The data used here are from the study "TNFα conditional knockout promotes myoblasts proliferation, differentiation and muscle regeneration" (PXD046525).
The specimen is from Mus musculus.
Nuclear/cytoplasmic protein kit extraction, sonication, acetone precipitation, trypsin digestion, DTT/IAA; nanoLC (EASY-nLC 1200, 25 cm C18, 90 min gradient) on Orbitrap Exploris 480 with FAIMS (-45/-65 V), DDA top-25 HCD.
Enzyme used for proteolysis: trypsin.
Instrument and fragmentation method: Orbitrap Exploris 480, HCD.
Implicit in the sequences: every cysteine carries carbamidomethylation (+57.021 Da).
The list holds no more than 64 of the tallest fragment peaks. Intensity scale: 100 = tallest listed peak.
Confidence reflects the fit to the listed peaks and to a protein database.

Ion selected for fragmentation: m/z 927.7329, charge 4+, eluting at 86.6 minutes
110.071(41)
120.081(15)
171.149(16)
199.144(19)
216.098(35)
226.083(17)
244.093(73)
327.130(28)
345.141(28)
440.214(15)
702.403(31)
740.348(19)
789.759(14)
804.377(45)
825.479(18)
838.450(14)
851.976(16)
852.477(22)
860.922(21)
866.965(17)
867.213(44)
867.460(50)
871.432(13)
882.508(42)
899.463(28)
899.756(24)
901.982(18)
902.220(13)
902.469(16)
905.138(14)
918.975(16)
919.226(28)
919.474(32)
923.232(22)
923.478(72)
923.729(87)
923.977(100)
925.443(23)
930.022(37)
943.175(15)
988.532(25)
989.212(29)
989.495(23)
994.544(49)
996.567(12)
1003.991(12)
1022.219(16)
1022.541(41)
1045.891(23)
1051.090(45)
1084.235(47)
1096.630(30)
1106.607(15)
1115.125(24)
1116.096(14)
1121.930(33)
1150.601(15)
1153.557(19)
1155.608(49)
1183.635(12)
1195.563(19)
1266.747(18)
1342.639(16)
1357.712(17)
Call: NETLDATHLAEFHQIEGVIADHGLTLGHLMGVLR
Match probability: 99%
PTMs: none; Mass error: +3.6 ppm; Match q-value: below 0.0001; Precursor neutral mass: 3706.902 Da; Stretches of unproven order: N1-E2, H8-L9, A10-E11, G17-V18, I19-D21, G23-L24, T25-L26, H28-R34
Peak assignments: 110.071 immonium H | 120.081 immonium F | 216.098 a2 | 226.083 b2-H2O | 244.093 b2 | 327.130 b3-H2O | 345.141 b3 | 440.214 b4-H2O | 702.403 y13²⁺ | 740.348 b13²⁺ | 804.377 b14²⁺ | 825.479 y7 | 838.450 y23³⁺ | 851.976 y16²⁺ | 852.477 y16²⁺ iso1 | 860.922 b15²⁺ | 866.965 y32⁴⁺ | 867.213 y32⁴⁺ iso1 | 867.460 y32⁴⁺ iso2 | 871.432 b24³⁺ | 882.508 y8 | 905.138 y25³⁺ | 923.232 precursor-H2O⁴⁺ | 923.478 precursor-NH3⁴⁺ | 923.729 precursor-NH3⁴⁺ iso1 | 923.977 precursor-NH3⁴⁺ iso2 | 925.443 b16²⁺ | 930.022 y18²⁺ | 988.532 y27³⁺ | 994.544 y19²⁺ | 1022.219 y28³⁺ | 1045.891 y29³⁺ | 1051.090 y20²⁺ | 1084.235 y30³⁺ | 1096.630 y10 | 1106.607 y21-NH3²⁺ | 1115.125 y21²⁺ | 1121.930 y31³⁺ | 1155.608 y32³⁺ | 1183.635 y22²⁺ | 1195.563 b11 | 1266.747 y12 | 1342.639 b12